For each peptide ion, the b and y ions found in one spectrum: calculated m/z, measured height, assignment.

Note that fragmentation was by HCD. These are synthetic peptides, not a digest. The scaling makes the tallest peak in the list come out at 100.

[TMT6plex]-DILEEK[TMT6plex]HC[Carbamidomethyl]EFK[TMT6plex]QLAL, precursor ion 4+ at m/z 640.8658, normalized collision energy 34
132.102  9 = y1
203.139  10 = y2
345.197  18 = b1
441.927  28 = b7^3
444.282  1 = y4
458.281  16 = b2
495.271  33 = b8^3
538.285  69 = b9^3
571.365  13 = b3
587.308  26 = b10^3
593.858  100 = b6^2
621.018  2 = y11^3
662.387  45 = b7^2
687.874  2 = y9^2
700.408  14 = b4
706.394  26 = b11^3
739.422  2 = y14^3
742.403  2 = b8^2
749.080  16 = b12^3
786.775  4 = b13^3
801.540  5 = y5
806.924  4 = b9^2
810.454  2 = b14^3
829.450  9 = b5
880.458  3 = b10^2
948.608  6 = y6
1077.651  4 = y7
1237.681  3 = y8

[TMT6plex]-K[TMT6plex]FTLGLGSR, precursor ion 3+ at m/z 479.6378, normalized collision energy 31
175.119  97 = y1
262.151  4 = y2
294.218  78 = b1^2
319.172  13 = y3
367.752  49 = b2^2
418.276  93 = b3^2
432.257  8 = y4
474.818  42 = b4^2
489.278  39 = y5
503.328  100 = b5^2
559.871  59 = b6^2
587.428  4 = b1
588.381  89 = b7^2
602.362  32 = y6
631.897  63 = b8^2
703.410  21 = y7
850.478  31 = y8
1005.650  3 = b5

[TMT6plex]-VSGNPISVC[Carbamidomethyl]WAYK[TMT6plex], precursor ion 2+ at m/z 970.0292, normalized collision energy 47
329.239  54 = b1
376.276  37 = y1
416.271  32 = b2
473.292  29 = b3
539.339  28 = y2
587.335  100 = b4
610.376  16 = y3
684.388  18 = b5
796.456  7 = y4
797.472  13 = b6
884.504  10 = b7
956.486  5 = y5

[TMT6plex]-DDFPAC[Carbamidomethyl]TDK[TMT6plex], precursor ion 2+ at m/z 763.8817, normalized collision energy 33
345.197  20 = b1
376.276  67 = y1
460.224  100 = b2
460.739  3 = y6^2
491.303  6 = y2
534.273  1 = y7^2
592.350  7 = y3
607.292  32 = b3
704.345  3 = b4
752.381  7 = y4
775.382  5 = b5
823.418  4 = y5
920.471  26 = y6
935.413  3 = b6
1036.461  1 = b7
1067.539  16 = y7
1151.488  12 = b8
1182.566  4 = y8

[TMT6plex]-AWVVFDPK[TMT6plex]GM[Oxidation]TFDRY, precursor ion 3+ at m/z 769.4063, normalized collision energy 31
301.207  13 = b1
338.182  18 = y2
487.287  9 = b2
586.355  15 = b3
600.278  3 = y4
680.350  100 = y9^2
685.423  12 = b4
701.418  3 = b8^2
832.492  3 = b5
947.519  57 = b6
985.018  3 = b13^2

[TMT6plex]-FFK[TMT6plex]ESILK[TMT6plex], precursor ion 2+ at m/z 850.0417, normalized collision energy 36
376.276  100 = y1
377.239  28 = b1
489.360  39 = y2
505.807  6 = b4^2
524.307  12 = b2
549.323  10 = b5^2
588.392  10 = y6^2
602.444  13 = y3
605.865  16 = b6^2
661.926  34 = y7^2
662.407  27 = b7^2
689.476  35 = y4
881.565  27 = b3
1010.608  39 = b4
1097.640  34 = b5
1175.776  17 = y6
1210.724  37 = b6
1322.845  31 = y7
1323.808  38 = b7